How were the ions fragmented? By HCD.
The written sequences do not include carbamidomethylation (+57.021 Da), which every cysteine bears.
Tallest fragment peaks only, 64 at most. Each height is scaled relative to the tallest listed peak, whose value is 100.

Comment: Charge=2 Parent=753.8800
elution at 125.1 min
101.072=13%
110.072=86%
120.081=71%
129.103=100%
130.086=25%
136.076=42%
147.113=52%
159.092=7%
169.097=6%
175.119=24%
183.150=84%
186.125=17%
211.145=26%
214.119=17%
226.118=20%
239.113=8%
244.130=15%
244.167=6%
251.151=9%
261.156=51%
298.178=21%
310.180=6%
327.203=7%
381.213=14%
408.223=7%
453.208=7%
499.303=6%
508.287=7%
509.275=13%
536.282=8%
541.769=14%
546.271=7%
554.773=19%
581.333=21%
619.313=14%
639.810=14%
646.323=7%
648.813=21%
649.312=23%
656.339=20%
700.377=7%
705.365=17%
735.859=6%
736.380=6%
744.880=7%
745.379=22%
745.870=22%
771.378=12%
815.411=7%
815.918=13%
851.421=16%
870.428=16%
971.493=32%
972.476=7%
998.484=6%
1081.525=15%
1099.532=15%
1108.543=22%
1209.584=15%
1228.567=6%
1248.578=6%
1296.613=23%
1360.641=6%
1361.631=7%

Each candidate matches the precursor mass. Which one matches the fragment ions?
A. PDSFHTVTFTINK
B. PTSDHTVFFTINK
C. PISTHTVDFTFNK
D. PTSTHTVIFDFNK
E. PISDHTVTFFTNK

PISTHTVDFTFNK, candidate C.

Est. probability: 0.99
Fragment assignments: 110.072 [immonium H], 120.081 [immonium F], 129.103 [y1-H2O], 130.086 [y1-NH3], 147.113 [y1], 183.150 [a2], 211.145 [b2], 239.113 [internal TH], 244.130 [y2-NH3], 261.156 [y2], 298.178 [b3], 381.213 [b4-H2O], 408.223 [y3], 453.208 [internal HTVD], 508.287 [a5], 509.275 [y4], 536.282 [b5], 546.271 [y9-NH3++], 554.773 [y9++], 619.313 [b6-H2O], 639.810 [y11-H2O++], 648.813 [y11++], 649.312 [y11++ iso1], 656.339 [y5], 705.365 [y12++], 744.880 [prec-H2O++], 745.379 [prec-NH3++], 771.378 [y6], 851.421 [b8], 870.428 [y7], 971.493 [y8], 998.484 [b9], 1081.525 [b10-H2O], 1099.532 [b10], 1108.543 [y9], 1209.584 [y10], 1296.613 [y11], 1360.641 [b12]